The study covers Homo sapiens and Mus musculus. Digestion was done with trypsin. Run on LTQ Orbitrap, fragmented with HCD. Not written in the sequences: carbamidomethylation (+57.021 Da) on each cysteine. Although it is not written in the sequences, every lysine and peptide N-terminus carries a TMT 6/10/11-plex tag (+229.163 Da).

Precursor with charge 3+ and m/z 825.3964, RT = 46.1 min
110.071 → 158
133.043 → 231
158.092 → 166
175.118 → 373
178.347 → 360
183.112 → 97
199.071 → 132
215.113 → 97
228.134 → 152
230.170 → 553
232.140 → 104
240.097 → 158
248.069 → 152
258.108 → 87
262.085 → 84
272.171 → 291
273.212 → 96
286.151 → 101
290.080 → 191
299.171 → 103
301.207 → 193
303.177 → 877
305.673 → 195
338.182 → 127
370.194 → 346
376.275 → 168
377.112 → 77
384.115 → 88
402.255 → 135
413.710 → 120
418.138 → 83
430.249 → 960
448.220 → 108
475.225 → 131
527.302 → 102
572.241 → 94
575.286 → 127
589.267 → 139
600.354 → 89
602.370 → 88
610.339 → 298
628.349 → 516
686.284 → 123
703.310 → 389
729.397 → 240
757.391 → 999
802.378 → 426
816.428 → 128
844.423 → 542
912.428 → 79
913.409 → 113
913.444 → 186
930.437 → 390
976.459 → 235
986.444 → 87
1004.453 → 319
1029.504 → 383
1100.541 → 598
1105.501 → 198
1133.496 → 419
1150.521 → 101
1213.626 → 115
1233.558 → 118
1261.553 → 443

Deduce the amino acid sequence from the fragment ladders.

The precursor is at m/z 825.3964, its charge is 3+, and its neutral mass is 2473.167 Da.

y ladder as read from the C-terminus, with water plus a proton (19.018) as the base:
y1 175.118: +156.100 = R
y2 232.140: +57.022 = G
y3 303.177: +71.037 = A
y5 475.225: +172.048 = possibly D + G
y6 589.267: +114.042 = N
y7 703.310: +114.043 = N
y8 802.378: +99.068 = V
y9 930.437: +128.059 = Q
y10 1029.504: +99.067 = V
y11 1100.541: +71.037 = A
y12 1213.626: +113.085 = L/I
Last y -> MH+ (whole peptide): 1260.55 = unidentified residues

The b series goes from the N-terminus, and its starting value is a proton (1.007):
b1 301.207: +300.200 = A with the terminal +229.16
b2 430.249: +129.042 = E
b3 527.302: +97.053 = P
b4 628.349: +101.047 = T
b5 757.391: +129.042 = E
b6 844.423: +87.032 = S
b7 1004.453: +160.030 = C(+57.02)
b8 1133.496: +129.043 = E
b9 1261.553: +128.057 = Q

Reading, N- to C-terminus: AEPTESCEQLAVQVNN[172.048]AGR (unresolved stretches are given as masses). L stands for leucine or isoleucine, which have the same mass.

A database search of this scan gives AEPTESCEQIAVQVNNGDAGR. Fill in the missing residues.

GD weighs 172.048, for the gap of 172.048.
Its calculated mass is 2473.171 Da, and the precursor gives 2473.167.

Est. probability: 99%
Interpreted peaks: 175.12 [y1]; 232.14 [y2]; 303.18 [y3]; 475.23 [y5]; 589.27 [y6]; 703.31 [y7]; 802.38 [y8]; 930.44 [y9]; 1029.50 [y10]; 1100.54 [y11]; 1213.63 [y12]; 301.21 [b1]; 430.25 [b2]; 527.30 [b3]; 628.35 [b4]; 757.39 [b5]; 844.42 [b6]; 1004.45 [b7]; 1133.50 [b8]; 1261.55 [b9]; 158.09 [y1-NH3]; 215.11 [y2-NH3]; 286.15 [y3-NH3]; 572.24 [y6-NH3]; 686.28 [y7-NH3]; 912.43 [y9-H2O]; 913.41 [y9-NH3]; 610.34 [b4-H2O]; 986.44 [b7-H2O]; 273.21 [a1]; 402.26 [a2]; 600.35 [a4]; 729.40 [a5]; 816.43 [a6]; 976.46 [a7]; 1105.50 [a8]; 1233.56 [a9]; 228.13 [int(VQ)]; 240.10 [int(EQ-H2O)]; 248.07 [int(SC)]; 258.11 [int(EQ)]; 262.09 [int(CE-CO)]; 290.08 [int(CE)]; 299.17 [int(AVQ)]; 377.11 [int(ESC)]; 418.14 [int(CEQ)]; 133.04 [Imm-C(cam)]; 230.17 [cleaved tag]